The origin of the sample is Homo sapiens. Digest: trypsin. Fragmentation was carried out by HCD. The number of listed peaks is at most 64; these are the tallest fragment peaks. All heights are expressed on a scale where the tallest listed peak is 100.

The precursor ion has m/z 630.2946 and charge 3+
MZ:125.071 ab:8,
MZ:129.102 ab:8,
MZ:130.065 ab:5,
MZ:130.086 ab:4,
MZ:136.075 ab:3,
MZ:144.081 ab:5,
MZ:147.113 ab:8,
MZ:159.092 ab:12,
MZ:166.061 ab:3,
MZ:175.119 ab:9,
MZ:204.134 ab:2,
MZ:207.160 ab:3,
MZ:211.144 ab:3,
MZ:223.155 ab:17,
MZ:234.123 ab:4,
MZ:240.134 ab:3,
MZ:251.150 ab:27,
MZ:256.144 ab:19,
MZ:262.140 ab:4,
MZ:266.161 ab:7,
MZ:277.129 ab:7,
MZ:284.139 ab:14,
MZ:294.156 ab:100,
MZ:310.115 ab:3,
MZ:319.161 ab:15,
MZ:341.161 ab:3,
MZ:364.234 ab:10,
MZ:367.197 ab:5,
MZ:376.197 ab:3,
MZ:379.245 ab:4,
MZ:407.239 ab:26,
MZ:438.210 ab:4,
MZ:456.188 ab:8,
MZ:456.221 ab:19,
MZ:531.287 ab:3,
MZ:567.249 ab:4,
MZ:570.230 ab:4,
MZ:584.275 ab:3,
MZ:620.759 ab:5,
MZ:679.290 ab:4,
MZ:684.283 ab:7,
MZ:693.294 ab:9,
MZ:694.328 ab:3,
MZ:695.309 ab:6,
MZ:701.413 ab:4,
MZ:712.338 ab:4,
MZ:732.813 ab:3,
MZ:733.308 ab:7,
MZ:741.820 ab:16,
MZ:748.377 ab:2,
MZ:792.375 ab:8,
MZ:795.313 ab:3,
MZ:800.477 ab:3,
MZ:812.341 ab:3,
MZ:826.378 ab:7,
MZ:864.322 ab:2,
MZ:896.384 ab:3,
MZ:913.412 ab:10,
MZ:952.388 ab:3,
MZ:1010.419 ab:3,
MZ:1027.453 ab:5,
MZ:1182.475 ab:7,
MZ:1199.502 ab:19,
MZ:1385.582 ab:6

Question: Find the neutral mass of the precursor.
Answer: Take the m/z, subtract 1.00728, multiply what remains by 3, and you get 1887.862 Da.

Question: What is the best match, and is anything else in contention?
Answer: [+43.0058]-LHIPWGDNSNQQHGDK
Estimated confidence: confident, 99%
Lower-ranked matches: none close

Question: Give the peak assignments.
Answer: 129.102 a1; 130.086 y1-NH3; 147.113 y1; 159.092 immonium W; 211.144 internal-IP; 223.155 internal-HI-CO; 251.150 internal-HI; 256.144 internal-PW-CO; 262.140 y2; 266.161 a2; 284.139 internal-PW; 294.156 b2; 310.115 internal-HGD; 319.161 y3; 341.161 internal-PWG; 379.245 a3; 407.239 b3; 438.210 y4-H2O; 456.188 internal-PWGD; 456.221 y4; 567.249 y5-NH3; 570.230 internal-PWGDN; 584.275 y5; 684.283 y12-H2O++; 693.294 y12++; 694.328 y6-H2O; 695.309 y6-NH3; 712.338 y6; 732.813 y13-H2O++; 733.308 y13-NH3++; 741.820 y13++; 826.378 y7; 896.384 y8-NH3; 913.412 y8; 1010.419 y9-NH3; 1027.453 y9; 1182.475 y11-NH3; 1199.502 y11; 1385.582 y12